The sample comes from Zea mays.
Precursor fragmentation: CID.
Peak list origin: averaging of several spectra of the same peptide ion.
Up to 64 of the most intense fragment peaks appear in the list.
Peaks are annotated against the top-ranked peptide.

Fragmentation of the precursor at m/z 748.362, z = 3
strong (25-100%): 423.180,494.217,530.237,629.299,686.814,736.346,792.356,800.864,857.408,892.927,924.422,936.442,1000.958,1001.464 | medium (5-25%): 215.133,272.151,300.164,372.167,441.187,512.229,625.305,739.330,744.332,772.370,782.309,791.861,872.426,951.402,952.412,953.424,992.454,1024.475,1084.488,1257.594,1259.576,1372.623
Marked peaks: a2 at 215.13 | internal SAL at 272.15 | b3 at 372.17 | b4-H2O at 441.19 | b5-H2O at 512.23 | b5 at 530.24 | b6-H2O at 625.31 | y10^2 at 629.30 | y11^2 at 686.81 | y12^2 at 736.35 | b7 at 772.37 | y13-H2O^2 at 791.86 | y13-NH3^2 at 792.36 | y13^2 at 800.86 | y14^2 at 857.41 | y15^2 at 892.93 | y7 at 924.42 | y16^2 at 936.44 | y17-NH3^2 at 992.45 | y17^2 at 1000.96 | y17^2 M+1 at 1001.46 | y10 at 1257.59 | y11 at 1372.62
Interpretation: EIESALEVDPHVFEKDEEK, probability 0.99
Theoretical neutral mass: 2242.0641 Da
Explained intensity: 79%
Cleavages seen: 9 of 18